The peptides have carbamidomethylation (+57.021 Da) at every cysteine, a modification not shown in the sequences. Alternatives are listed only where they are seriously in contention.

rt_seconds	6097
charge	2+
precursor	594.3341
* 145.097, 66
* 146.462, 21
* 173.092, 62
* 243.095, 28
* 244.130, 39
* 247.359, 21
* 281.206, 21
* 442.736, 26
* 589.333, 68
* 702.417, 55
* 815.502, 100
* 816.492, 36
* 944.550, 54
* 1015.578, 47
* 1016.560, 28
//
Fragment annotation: 589.333 is y5, 702.417 is y6 +I, 815.502 is y7 +L, 944.550 is y8 +E, 1015.578 is y9 +A, 173.092 is b2 +TA, 244.130 is b3 +A, 145.097 is a2
Top candidate: TAAELIEALTR
How sure: 0.99
Modified residues: none; Elemental formula: C51H90N14O18; Monoisotopic mass: 1186.6558 Da; Precursor error: -1.8 ppm; Explained intensity: 73%; Bonds covered: 5 of 10; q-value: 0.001; Organism: Ramazzottius varieornatus; Residues whose order the peaks leave open: T1-A2, E7-R11

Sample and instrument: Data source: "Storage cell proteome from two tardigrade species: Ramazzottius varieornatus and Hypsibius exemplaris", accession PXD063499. The study covers Ramazzottius varieornatus and Hypsibius exemplaris. Experimental condition: material: storage cells; treatment: starved 48 h. The protein sample was treated with trypsin for digestion. Precursors were fragmented using HCD; instrument: Orbitrap Exploris 480.